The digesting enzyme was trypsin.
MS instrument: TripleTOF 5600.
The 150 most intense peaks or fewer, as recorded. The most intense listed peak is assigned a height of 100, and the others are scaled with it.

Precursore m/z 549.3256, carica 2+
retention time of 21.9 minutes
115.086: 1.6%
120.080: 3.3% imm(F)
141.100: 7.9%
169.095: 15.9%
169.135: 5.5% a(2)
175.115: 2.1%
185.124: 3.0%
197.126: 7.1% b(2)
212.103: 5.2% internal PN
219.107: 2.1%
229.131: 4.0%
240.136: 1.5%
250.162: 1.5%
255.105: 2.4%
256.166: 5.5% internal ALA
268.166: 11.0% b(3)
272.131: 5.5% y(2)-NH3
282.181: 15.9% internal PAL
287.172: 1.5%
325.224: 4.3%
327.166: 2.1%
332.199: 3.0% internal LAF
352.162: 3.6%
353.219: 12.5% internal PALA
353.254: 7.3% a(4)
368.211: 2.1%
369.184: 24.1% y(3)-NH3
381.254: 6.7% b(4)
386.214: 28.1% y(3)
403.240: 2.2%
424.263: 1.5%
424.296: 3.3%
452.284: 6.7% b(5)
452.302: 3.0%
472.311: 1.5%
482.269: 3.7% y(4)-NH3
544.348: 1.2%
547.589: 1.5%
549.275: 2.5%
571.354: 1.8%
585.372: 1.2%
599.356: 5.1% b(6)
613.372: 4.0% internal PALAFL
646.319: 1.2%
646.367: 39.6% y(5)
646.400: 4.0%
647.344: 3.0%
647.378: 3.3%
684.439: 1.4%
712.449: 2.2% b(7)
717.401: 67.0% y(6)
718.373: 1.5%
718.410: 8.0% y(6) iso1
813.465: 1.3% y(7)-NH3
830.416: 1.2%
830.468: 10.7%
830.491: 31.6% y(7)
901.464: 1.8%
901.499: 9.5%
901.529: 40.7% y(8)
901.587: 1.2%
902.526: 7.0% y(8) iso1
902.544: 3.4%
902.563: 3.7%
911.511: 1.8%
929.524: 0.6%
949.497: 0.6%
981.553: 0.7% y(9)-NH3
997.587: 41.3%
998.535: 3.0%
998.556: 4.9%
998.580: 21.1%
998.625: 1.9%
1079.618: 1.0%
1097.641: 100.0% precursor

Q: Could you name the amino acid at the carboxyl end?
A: That is arginine (R).

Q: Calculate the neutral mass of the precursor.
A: 1096.637 Da, which is the difference m/z − 1.00728 multiplied by 2.

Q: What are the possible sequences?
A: VPALAFLPNR - 99%